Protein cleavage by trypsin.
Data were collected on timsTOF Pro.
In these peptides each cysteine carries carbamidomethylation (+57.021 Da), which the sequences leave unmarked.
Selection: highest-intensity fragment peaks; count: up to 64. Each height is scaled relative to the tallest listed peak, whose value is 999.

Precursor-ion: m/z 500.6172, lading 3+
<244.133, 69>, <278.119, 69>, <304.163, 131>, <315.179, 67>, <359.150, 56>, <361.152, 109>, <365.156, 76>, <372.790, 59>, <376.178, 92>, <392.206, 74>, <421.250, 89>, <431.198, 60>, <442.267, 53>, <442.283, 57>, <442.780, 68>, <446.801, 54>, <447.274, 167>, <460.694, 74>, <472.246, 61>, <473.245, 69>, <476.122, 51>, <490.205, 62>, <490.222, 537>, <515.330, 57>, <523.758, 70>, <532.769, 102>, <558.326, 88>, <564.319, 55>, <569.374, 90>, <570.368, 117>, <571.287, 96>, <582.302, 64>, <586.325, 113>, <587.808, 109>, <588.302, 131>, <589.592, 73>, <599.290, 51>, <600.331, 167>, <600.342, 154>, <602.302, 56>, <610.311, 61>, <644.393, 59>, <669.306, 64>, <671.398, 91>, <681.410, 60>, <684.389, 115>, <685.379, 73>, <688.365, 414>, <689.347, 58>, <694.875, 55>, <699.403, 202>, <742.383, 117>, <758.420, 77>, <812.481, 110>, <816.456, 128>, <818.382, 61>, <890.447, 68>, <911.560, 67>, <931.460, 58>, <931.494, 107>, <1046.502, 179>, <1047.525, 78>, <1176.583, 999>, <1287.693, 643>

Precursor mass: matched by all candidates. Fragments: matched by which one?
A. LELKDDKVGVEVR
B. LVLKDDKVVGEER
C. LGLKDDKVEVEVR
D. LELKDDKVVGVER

Option B: LVLKDDKVVGEER.

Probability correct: 99%
Matched peaks: 1287.693 y11; 490.222 y4; 688.365 y6; 1046.502 y9; 447.274 b8-H2O++; 304.163 y2; 816.456 y7; 684.389 b6; 812.481 b7; 587.808 y10++; 931.494 y8; 571.287 y5-H2O; 569.374 b5; 392.206 y10+++; 685.379 y12-NH3++; 523.758 y9++; 911.560 b8; 442.267 DKVV internal